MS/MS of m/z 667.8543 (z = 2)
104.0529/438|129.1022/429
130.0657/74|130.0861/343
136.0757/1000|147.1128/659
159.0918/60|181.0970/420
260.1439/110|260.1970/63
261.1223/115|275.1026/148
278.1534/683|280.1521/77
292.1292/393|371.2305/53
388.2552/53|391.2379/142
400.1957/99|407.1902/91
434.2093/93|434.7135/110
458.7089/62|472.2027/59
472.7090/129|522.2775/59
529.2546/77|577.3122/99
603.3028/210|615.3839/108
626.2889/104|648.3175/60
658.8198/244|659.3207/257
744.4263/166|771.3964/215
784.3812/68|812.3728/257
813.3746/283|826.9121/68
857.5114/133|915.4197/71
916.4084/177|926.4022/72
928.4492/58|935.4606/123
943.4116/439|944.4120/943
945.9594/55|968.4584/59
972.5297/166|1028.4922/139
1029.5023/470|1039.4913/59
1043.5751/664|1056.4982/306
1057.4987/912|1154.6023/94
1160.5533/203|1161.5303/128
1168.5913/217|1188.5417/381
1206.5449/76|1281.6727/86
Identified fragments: 147.1128 y1 +K; 260.1970 y2 +L; 388.2552 y3 +Q; 615.3839 y5 +NL; 744.4263 y6 +E; 857.5114 y7 +I; 972.5297 y8 +D; 1043.5751 y9 +A; 292.1292 b2 +YQ; 129.1022 y1-H2O; 130.0861 y1-NH3; 371.2305 y3-NH3; 1154.6023 y10-NH3; 577.3122 y10-H2O^2; 275.1026 b2-NH3; 1057.4987 b9-H2O; 472.2027 int. DIEN; 136.0757 imm(Y)
Sequence: YQADIENLQLK, secure
Molecular formula: C59H95N15O20
Mass error: +4.7 ppm
Explained intensity: 39%
Bond coverage: 8 of 10
Organism: Cellulophaga lytica
Measured neutral mass: 1333.694 Da
Residues whose order the peaks leave open: Y1-Q2, N7-L8
Likely interfering peptide: ENRPEWMIMK, charge 2, m/z 667.33; its peaks: 278.1534 y2; 391.2379 y3; 400.1957 b3; 522.2775 y4; 626.2889 b5; 812.3728 b6; 943.4116 b7; 1056.4982 b8

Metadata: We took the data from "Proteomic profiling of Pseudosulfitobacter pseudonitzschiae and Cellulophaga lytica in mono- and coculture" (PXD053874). The study's record names Cellulophaga lytica and Pseudosulfitobacter pseudonitzschiae. Conditions of this sample: material: cells from agar colonies; medium: RMAR agar (1.2% agar). The digestion used trypsin. Note that the data were acquired on Orbitrap Exploris 480 with HCD fragmentation.